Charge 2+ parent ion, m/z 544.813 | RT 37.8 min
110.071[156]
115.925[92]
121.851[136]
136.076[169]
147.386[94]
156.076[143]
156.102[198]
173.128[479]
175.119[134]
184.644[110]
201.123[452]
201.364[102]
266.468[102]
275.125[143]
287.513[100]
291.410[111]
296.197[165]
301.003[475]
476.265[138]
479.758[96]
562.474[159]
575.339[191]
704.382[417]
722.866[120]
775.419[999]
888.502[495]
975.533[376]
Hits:
#1 LSIAEVK(+72.02)EK [toss-up, 55%]
#2 LSIAEVKEK(+72.02) [long shot, 35%]
Same sequence; the site is what is uncertain.
Protein match: Glucose-6-phosphate 1-dehydrogenase (LOC113201756, A0A6J1RR48)
Protein positions: 57-65
Measured neutral mass: 1087.611 Da
Peak assignments for the leading candidate:
m/z 775.42: y6
m/z 888.50: y7
m/z 173.13: a2
m/z 201.12: b2
m/z 704.38: y5
m/z 975.53: y8
m/z 575.34: y4
m/z 296.20: b3-H2O
m/z 479.76: y8-NH3++

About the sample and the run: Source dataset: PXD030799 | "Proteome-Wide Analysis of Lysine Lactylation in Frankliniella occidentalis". The sample material stems from Frankliniella sp. BIOUG14947-G11. Conditions of this sample: material: whole insect; extract: anti-lactyllysine immunoaffinity enrichment. The protease here was trypsin. For these measurements the instrument was Q Exactive HF and fragmentation was done by HCD.